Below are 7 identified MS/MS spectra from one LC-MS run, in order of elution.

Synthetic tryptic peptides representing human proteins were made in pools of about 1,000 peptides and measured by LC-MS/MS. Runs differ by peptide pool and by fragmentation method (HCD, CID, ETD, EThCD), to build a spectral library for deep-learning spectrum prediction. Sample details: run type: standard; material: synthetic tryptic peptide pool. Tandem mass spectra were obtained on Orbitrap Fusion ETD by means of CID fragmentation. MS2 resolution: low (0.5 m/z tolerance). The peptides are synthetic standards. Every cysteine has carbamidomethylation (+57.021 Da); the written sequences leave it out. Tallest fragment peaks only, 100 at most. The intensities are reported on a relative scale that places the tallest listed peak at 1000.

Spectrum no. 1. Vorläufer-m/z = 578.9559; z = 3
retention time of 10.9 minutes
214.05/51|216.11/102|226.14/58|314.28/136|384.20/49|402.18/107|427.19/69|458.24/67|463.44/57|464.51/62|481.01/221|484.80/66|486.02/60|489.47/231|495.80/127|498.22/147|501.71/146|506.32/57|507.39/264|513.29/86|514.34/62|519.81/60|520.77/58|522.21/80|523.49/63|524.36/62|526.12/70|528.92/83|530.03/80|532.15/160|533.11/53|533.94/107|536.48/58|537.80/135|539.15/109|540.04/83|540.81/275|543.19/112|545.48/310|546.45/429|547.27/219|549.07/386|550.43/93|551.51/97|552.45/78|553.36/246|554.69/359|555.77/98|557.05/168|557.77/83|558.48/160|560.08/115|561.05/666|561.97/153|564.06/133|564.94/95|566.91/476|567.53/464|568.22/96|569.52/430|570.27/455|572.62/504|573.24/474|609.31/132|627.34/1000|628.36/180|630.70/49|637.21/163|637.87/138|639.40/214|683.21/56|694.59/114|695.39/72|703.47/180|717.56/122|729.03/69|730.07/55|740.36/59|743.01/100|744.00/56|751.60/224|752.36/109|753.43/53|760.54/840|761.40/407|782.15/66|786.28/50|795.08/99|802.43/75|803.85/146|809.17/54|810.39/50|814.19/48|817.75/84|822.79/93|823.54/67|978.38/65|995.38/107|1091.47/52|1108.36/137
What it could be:
* TNNQDHNGNIPKPASK	almost certain, 99%
Elemental formula: C71H115N25O26
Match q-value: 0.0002
Order not shown by the fragments: D5-N9, P11-K12, P13-S15
Interpreted peaks: 627.34 y6, 760.54 y14²⁺, 554.69 b10²⁺, 545.48 y15³⁺, 751.60 b14²⁺ or y14-H2O²⁺, 639.40 y12²⁺, 628.36 y6+i, 703.47 y13²⁺, 498.22 b9²⁺, 1108.36 b10, 314.28 y6²⁺, 609.31 y6-H2O, 402.18 y4, 995.38 b9, 216.11 b2, 795.08 b15²⁺, 513.29 y10²⁺ or y5-NH3, 817.75 y15²⁺, 458.24 b4, 740.36 y7, 384.20 y4-H2O

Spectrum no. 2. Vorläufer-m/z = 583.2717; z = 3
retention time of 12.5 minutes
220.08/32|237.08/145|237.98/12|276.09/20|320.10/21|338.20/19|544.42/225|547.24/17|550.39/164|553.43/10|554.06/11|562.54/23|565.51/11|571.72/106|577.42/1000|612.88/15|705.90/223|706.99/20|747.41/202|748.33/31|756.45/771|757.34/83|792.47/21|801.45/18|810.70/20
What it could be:
* VHTGERPYACAQCAK	highly likely, 90%
Elemental formula: C72H114N24O23S2
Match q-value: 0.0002
Order not shown by the fragments: G4-K15
Interpreted peaks: 756.45 y13²⁺, 544.42 y14-H2O³⁺, 705.90 y12²⁺, 747.41 y13-H2O²⁺, 550.39 y14³⁺, 237.08 b2, 220.08 b2-NH3, 792.47 b14-H2O²⁺, 320.10 b3-H2O

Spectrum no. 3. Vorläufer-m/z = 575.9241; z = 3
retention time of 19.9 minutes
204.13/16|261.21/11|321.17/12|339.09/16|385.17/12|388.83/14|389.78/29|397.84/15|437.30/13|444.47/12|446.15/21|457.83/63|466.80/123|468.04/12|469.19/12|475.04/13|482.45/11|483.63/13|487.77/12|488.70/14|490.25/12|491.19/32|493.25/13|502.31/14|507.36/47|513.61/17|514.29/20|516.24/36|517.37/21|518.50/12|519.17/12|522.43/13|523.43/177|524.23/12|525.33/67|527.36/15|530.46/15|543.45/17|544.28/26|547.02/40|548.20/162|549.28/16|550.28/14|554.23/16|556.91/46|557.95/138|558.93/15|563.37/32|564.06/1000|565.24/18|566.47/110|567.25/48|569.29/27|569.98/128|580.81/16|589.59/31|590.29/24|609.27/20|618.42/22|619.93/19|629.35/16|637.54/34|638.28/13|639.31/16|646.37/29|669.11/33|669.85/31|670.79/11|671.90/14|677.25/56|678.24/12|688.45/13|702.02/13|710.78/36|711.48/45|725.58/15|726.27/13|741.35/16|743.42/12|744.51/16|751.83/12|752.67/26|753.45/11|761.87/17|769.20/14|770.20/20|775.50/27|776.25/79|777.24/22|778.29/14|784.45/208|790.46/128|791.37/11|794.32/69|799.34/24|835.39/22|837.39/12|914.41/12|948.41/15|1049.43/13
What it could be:
* EDSHPDLPGTEGGTEGK	almost certain, 99%
Elemental formula: C70H108N20O31
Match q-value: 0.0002
Order not shown by the fragments: E1-D6, G13-G16
Interpreted peaks: 523.43 y11²⁺, 548.20 y6, 790.46 b16²⁺, 569.98 p-H2O³⁺, 466.80 y10²⁺, 776.25 b7-H2O, 794.32 b7, 525.33 b10²⁺, 677.25 y7, 516.24 b10-H2O²⁺, 491.19 y5, 389.78 y8²⁺, 835.39 y9, 618.42 b12²⁺, 777.24 b7-H2O+i, 446.15 b8²⁺, 549.28 y6+i, 678.24 y7+i

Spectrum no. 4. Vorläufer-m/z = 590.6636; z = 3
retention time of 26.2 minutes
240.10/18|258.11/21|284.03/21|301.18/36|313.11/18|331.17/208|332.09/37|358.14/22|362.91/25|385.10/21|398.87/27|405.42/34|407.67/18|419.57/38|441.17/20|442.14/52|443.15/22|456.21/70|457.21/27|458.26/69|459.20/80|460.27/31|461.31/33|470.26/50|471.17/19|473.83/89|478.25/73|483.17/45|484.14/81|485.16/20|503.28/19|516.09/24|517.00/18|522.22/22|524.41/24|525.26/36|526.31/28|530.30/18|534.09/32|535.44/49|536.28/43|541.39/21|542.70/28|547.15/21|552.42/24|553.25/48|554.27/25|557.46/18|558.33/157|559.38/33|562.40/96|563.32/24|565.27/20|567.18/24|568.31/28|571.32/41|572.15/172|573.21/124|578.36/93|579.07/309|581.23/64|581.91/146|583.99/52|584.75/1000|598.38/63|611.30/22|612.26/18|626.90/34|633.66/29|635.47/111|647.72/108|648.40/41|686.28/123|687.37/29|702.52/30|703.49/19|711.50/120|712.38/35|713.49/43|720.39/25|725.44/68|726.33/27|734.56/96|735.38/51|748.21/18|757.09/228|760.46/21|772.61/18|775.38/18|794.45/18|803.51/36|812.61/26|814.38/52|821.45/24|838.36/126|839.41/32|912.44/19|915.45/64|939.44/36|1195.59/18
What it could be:
* QESGVKIITQQVQPSK	almost certain, 99%
Elemental formula: C76H132N22O26
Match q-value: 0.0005
Order not shown by the fragments: G4-V5, P14-K16
Interpreted peaks: 584.75 p-H2O³⁺, 757.09 y14²⁺, 331.17 y3, 558.33 y5, 686.28 y6, 711.50 b13-H2O²⁺, 635.47 y11²⁺, 647.72 b12-H2O²⁺ or b12-NH3²⁺, 562.40 y10-H2O²⁺, 484.14 b5-NH3, 459.20 y4, 458.26 y8²⁺, 915.45 y8, 814.38 y7, 483.17 b5-H2O, 713.49 y13²⁺, 571.32 y10²⁺, 559.38 y5+i, 460.27 y4+i, 687.37 y6+i, 720.39 b13²⁺, 821.45 y15²⁺, 611.30 b6-H2O, 385.10 b4-NH3, 258.11 b2, 441.17 y4-H2O, 485.16 b5-NH3+i

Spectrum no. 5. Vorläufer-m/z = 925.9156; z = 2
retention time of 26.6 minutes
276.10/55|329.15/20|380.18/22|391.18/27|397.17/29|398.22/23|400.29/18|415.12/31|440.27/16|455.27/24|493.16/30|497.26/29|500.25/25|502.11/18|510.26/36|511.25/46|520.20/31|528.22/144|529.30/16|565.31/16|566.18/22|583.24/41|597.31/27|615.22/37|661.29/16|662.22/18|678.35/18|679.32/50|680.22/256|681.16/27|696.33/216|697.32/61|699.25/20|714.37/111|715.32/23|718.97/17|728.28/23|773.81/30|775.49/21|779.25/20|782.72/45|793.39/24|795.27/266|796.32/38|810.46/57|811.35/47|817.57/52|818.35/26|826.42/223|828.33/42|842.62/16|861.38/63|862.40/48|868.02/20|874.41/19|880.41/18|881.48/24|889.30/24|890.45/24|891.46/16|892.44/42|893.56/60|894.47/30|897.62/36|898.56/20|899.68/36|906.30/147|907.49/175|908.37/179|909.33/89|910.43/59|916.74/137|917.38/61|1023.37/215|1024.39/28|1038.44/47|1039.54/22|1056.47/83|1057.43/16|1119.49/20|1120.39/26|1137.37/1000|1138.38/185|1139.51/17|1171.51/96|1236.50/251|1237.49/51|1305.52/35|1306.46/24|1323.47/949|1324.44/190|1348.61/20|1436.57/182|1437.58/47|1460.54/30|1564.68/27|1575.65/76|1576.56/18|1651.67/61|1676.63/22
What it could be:
* AQSQISVNVEDCEDTR	almost certain, 99%
Elemental formula: C72H119N23O32S
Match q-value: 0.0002
Order not shown by the fragments: A1-Q2, V9-E10
Interpreted peaks: 1137.37 y9, 1323.47 y11, 795.27 y6, 680.22 y5, 1236.50 y10, 826.42 y14²⁺, 696.33 b7-H2O, 1023.37 y8, 1324.44 y11+i, 1138.38 y9+i, 1436.57 y12, 906.30 y7-H2O, 528.22 b5, 916.74 p-H2O²⁺, 714.37 b7, 1171.51 b11, 1056.47 b10, 1575.65 b14, 1651.67 y14, 810.46 b8-H2O, 276.10 y2, 1237.49 y10+i, 1038.44 b10-H2O, 1437.58 y12+i, 511.25 b5-NH3, 828.33 b8, 796.32 y6+i, 615.22 b6, 510.26 b5-H2O, 1305.52 y11-H2O, 520.20 y4, 415.12 b4, 1460.54 b13, 397.17 b4-H2O, 1024.39 y8+i, 391.18 y3, 681.16 y5+i, 597.31 b6-H2O, 1564.68 y13, 1120.39 y9-NH3, 500.25 a5, 715.32 b7+i, 1676.63 b15, 1576.56 b14+i, 529.30 b5+i, 1057.43 b10+i

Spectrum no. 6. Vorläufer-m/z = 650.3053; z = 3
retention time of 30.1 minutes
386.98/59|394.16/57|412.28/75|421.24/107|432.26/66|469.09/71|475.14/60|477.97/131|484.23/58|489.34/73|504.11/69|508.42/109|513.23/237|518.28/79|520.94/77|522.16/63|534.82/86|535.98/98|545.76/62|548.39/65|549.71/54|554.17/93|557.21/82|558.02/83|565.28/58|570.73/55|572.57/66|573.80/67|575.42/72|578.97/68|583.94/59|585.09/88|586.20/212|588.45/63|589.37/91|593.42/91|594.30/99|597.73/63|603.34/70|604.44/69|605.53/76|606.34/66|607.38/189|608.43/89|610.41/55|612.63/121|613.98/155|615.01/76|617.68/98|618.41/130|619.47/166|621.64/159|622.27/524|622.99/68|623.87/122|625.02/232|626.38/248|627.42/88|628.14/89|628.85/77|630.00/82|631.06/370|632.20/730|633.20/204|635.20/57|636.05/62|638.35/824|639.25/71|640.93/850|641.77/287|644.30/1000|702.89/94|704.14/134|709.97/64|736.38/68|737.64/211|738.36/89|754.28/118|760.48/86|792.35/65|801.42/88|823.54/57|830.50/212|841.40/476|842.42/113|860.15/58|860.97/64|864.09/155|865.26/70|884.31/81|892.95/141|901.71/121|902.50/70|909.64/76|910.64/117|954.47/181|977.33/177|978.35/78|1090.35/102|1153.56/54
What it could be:
* ECGKSCCILSQLTQHK	almost certain, 99%
Elemental formula: C78H133N25O27S3
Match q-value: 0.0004
Order not shown by the fragments: G3-K4, S5-I8, Q14-K16
Interpreted peaks: 644.30 p-H2O³⁺, 841.40 y7, 626.38 y5, 513.23 y4, 830.50 y14²⁺, 954.47 y8, 704.14 b6-H2O, 477.97 y8²⁺, 754.28 y6, 910.64 y15²⁺, 842.42 y7+i, 421.24 y7²⁺, 589.37 b10-H2O²⁺, 627.42 y5+i, 760.48 b13-H2O²⁺, 412.28 y3, 736.38 y6-H2O, 475.14 b4

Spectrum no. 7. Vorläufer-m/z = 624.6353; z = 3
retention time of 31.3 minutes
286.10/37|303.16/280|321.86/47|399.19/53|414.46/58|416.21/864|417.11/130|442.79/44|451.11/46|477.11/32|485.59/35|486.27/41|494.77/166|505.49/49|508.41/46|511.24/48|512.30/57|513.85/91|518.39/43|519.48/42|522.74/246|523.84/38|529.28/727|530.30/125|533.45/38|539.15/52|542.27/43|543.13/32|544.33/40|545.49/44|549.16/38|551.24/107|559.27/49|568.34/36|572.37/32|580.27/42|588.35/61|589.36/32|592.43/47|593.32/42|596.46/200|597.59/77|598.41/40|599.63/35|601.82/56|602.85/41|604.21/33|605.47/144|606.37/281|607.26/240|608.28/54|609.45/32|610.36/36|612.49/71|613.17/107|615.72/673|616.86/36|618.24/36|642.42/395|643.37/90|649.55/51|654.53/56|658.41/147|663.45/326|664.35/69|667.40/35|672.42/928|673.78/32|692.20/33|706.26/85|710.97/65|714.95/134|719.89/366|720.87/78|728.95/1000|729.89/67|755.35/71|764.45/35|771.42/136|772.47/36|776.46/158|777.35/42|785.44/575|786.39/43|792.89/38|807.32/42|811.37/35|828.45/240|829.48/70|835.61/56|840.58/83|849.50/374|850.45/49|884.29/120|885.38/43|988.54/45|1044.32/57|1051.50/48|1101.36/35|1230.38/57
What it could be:
* SNSHLSEECGELLLQR	almost certain, 99%
Elemental formula: C76H126N24O29S
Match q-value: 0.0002
Order not shown by the fragments: S1-L5, S6-E7
Interpreted peaks: 728.95 b13²⁺, 672.42 b12²⁺, 416.21 y3, 529.28 y4, 615.72 b11²⁺, 785.44 b14²⁺, 642.42 y5, 849.50 b15²⁺, 719.89 b13-H2O²⁺, 663.45 b12-H2O²⁺, 303.16 y2, 522.74 b9²⁺, 828.45 y7, 494.77 y8²⁺, 776.46 b14-H2O²⁺, 658.41 y11-H2O²⁺, 771.42 y6, 714.95 y12-H2O²⁺, 417.11 y3+i, 530.30 y4+i, 884.29 b8, 551.24 b10²⁺, 513.85 b9-H2O²⁺, 643.37 y5+i, 840.58 b15-H2O²⁺, 755.35 b7, 829.48 y7+i, 1230.38 b11, 512.30 y4-NH3, 1044.32 b9, 399.19 y3-NH3, 539.15 b5, 559.27 y9²⁺, 988.54 y8, 885.38 b8+i, 286.10 y2-NH3, 772.47 y6+i, 667.40 y11²⁺, 1101.36 b10